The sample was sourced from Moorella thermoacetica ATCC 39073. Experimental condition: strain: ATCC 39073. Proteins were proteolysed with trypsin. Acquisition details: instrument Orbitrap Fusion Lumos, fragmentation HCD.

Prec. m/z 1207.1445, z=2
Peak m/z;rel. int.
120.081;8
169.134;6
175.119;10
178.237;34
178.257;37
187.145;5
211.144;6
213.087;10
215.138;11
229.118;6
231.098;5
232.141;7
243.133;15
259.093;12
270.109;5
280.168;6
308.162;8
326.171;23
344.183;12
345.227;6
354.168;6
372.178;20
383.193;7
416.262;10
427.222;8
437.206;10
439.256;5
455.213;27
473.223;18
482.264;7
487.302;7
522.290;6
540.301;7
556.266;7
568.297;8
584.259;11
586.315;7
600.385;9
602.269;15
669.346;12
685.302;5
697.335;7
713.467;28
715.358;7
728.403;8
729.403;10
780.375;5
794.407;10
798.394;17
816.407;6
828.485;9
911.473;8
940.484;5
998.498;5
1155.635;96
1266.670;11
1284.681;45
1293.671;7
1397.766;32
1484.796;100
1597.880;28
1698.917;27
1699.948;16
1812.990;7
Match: ETLEELTISLEPTEDILAALGR
Est. probability: 99%
Not ruled out: none
Precursor mass error: +4.5 ppm
Bonds covered: 17 of 21
Protein's organism: Moorella thermoacetica
Residues the ladder does not order: E1-T2, P12-D15
Interpreted peaks: 175.119 [y(1)] | 187.145 [internal TL-CO] | 213.087 [b(2)-H2O] | 215.138 [internal TL] | 229.118 [internal DI] | 231.098 [b(2)] | 232.141 [y(2)] | 243.133 [internal LE] | 259.093 [internal EE] | 326.171 [b(3)-H2O] | 344.183 [b(3)] | 345.227 [y(3)] | 354.168 [internal LEE-H2O] | 372.178 [internal LEE] | 416.262 [y(4)] | 427.222 [internal SLEP] | 455.213 [b(4)-H2O] | 473.223 [b(4)] | 487.302 [y(5)] | 556.266 [internal PTEDI] | 584.259 [b(5)-H2O] | 600.385 [y(6)] | 602.269 [b(5)] | 669.346 [internal PTEDIL] | 697.335 [b(6)-H2O] | 713.467 [y(7)] | 715.358 [b(6)] | 798.394 [b(7)-H2O] | 816.407 [b(7)] | 911.473 [b(8)-H2O] | 998.498 [b(9)-H2O] | 1155.635 [y(11)] | 1266.670 [y(12)-H2O] | 1284.681 [y(12)] | 1397.766 [y(13)] | 1484.796 [y(14)] | 1597.880 [y(15)] | 1698.917 [y(16)]